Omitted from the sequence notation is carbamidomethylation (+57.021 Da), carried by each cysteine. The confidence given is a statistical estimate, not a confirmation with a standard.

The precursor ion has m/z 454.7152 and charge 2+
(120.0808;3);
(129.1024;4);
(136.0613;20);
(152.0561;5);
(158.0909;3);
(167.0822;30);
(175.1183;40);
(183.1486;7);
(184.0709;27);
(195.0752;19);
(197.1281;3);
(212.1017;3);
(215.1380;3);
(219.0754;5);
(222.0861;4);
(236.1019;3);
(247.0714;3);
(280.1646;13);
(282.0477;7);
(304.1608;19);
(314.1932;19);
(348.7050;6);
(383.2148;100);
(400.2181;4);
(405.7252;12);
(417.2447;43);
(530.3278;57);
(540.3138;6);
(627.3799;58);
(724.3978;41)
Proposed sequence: NS[Phospho]PLLER (0.99)
Calculated mass: 907.4164 Da
Mass error: -0.7 ppm
Intensity explained: 52%
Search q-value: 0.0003
Protein's organism: Homo sapiens
Observed mass: 907.416 Da
Residues the ladder does not order: N1-S2
Fragment matches: y(5) 627.3799; y(4) 530.3278; y(3) 417.2447; y(1) 175.1183; b(2)-H3PO4 184.0709; y(2) 304.1608; y(5)++ 314.1932; precursor-H3PO4++ 405.7252; b(2) 282.0477; y(6)-H3PO4++ 348.7050; y(3)-NH3 400.2181; y(1)-NH3 158.0909

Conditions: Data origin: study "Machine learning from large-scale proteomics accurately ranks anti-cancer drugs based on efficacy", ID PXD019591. The sample comes from Homo sapiens. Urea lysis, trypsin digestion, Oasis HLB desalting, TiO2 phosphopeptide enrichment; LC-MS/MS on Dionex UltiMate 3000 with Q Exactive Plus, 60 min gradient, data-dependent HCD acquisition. Recorded for this sample: material: cancer cell line. Proteins were digested with trypsin. Measured on Q Exactive Plus.